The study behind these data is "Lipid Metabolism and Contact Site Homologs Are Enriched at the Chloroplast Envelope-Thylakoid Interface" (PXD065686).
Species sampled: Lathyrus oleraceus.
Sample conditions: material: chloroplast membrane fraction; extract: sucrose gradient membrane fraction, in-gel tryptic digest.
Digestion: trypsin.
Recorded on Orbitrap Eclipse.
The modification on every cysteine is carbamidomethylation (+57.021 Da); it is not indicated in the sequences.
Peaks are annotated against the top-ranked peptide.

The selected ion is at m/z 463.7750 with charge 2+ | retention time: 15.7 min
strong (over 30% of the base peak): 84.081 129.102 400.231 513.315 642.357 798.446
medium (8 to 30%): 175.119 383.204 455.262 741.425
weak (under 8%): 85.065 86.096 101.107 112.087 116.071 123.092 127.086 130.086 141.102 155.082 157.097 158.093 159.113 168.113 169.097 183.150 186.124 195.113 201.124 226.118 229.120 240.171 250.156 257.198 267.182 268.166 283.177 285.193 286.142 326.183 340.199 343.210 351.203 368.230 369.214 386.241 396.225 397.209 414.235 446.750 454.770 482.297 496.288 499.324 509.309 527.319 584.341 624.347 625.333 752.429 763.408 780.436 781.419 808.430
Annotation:
175.119	y1
343.210	y3
400.231	y4
513.315	y5
642.357	y6
741.425	y7
798.446	y8
186.124	b2
285.193	b3
414.235	b4
527.319	b5
584.341	b6
752.429	b8
158.093	y1-17
326.183	y3-17
383.204	y4-17
496.288	y5-17
624.347	y6-18
625.333	y6-17
780.436	y8-18
781.419	y8-17
168.113	b2-18
169.097	b2-17
267.182	b3-18
268.166	b3-17
396.225	b4-18
397.209	b4-17
509.309	b5-18
101.107	a1
257.198	a3
386.241	a4
499.324	a5
454.770	precursor-18(2+)
455.262	precursor-17(2+)
127.086	internal GP-28
129.102	internal GV-28
155.082	internal GP
157.097	internal GV
201.124	internal VE-28
226.118	internal GPA
229.120	internal VE
286.142	internal GVE
84.081	immonium K-17
86.096	immonium L/I
112.087	immonium R-17
Best candidate: KGVEIGPAR
Estimated confidence: very high
Other contenders: n/a
Modifications: none
Elemental formula: C40H71N13O12
Calculated mass: 925.5345 Da
Explained intensity: 94%
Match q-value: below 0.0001
Taxon: Pisum sativum
Observed mass: 925.535 Da